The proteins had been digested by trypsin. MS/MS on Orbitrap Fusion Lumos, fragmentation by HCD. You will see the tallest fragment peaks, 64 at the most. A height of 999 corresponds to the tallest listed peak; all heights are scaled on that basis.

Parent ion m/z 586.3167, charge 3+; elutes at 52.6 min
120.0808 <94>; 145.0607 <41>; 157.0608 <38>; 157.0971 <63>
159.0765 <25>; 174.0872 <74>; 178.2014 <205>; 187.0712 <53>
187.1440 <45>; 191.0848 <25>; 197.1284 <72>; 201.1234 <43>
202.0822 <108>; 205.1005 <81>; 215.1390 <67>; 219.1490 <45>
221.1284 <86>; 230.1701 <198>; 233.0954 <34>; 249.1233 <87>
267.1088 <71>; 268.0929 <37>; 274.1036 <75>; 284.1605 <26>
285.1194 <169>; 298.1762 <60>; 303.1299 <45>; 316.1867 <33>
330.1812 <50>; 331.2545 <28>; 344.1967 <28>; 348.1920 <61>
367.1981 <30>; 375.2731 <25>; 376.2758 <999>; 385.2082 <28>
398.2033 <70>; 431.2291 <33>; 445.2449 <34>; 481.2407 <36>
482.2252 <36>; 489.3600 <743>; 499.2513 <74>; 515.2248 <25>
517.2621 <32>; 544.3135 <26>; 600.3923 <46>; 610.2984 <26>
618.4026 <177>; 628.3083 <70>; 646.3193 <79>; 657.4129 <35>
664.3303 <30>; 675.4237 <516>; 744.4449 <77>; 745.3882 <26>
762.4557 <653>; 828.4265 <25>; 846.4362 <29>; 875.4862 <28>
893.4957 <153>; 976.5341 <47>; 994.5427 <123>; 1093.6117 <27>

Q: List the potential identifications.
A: NSTLTFVTMSGELK(+229.16) [99%]

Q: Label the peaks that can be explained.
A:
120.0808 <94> immonium F; 145.0607 <41> int. SG; 157.0608 <38> ?; 157.0971 <63> ?
159.0765 <25> int. GE-CO; 174.0872 <74> a2; 178.2014 <205> ?; 187.0712 <53> int. GE
187.1440 <45> int. TL-CO; 191.0848 <25> ?; 197.1284 <72> int. TL-H2O; 201.1234 <43> int. VT
202.0822 <108> b2; 205.1005 <81> int. TM-CO; 215.1390 <67> int. TL; 219.1490 <45> ?
221.1284 <86> int. TF-CO; 230.1701 <198> intact tag; 233.0954 <34> int. TM; 249.1233 <87> int. TF
267.1088 <71> ?; 268.0929 <37> ?; 274.1036 <75> int. SGE; 284.1605 <26> ?
285.1194 <169> b3-H2O; 298.1762 <60> int. TLT-H2O; 303.1299 <45> b3; 316.1867 <33> int. TLT
330.1812 <50> int. TFV-H2O; 331.2545 <28> ?; 344.1967 <28> ?; 348.1920 <61> int. TFV
367.1981 <30> ?; 375.2731 <25> ?; 376.2758 <999> y1; 385.2082 <28> ?
398.2033 <70> b4-H2O; 431.2291 <33> ?; 445.2449 <34> ?; 481.2407 <36> ?
482.2252 <36> ?; 489.3600 <743> y2; 499.2513 <74> b5-H2O; 515.2248 <25> ?
517.2621 <32> b5; 544.3135 <26> ?; 600.3923 <46> y3-H2O; 610.2984 <26> ?
618.4026 <177> y3; 628.3083 <70> ?; 646.3193 <79> b6-H2O; 657.4129 <35> y4-H2O
664.3303 <30> b6; 675.4237 <516> y4; 744.4449 <77> y5-H2O; 745.3882 <26> b7-H2O
762.4557 <653> y5; 828.4265 <25> ?; 846.4362 <29> b8-H2O; 875.4862 <28> y6-H2O
893.4957 <153> y6; 976.5341 <47> y7-H2O; 994.5427 <123> y7; 1093.6117 <27> y8

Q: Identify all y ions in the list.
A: y1, y2, y3, y4, y5, y6, y7 and y8.

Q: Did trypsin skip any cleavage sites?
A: The peptide contains none.

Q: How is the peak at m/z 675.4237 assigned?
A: That's y4 at m/z 675.4237, in other words the last 4 residues (GELK), charge 1+.

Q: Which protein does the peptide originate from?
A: Phenazine biosynthesis-like domain-containing protein 1 (Pbld1, Q9DCG6), residues 98 to 111; the same sequence is also encoded elsewhere (other genes: 1).